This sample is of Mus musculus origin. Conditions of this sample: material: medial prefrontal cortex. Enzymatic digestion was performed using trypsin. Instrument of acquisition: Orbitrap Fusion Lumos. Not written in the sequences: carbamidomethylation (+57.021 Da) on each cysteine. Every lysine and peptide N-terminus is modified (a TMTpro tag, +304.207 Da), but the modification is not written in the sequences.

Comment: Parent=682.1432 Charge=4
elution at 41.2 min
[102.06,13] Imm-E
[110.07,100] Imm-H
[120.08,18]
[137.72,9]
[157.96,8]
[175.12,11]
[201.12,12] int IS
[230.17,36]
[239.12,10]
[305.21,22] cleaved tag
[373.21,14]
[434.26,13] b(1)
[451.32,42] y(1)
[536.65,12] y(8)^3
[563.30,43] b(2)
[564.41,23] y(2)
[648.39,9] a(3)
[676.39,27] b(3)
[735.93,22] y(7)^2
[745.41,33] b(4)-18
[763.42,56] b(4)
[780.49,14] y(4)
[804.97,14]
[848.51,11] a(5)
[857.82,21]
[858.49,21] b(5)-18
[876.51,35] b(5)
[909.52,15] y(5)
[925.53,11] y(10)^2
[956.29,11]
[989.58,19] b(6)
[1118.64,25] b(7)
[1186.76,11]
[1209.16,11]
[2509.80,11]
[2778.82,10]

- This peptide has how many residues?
  The peptide has 15 residues.

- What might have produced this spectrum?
  EEISLLEHEKESELK, 99%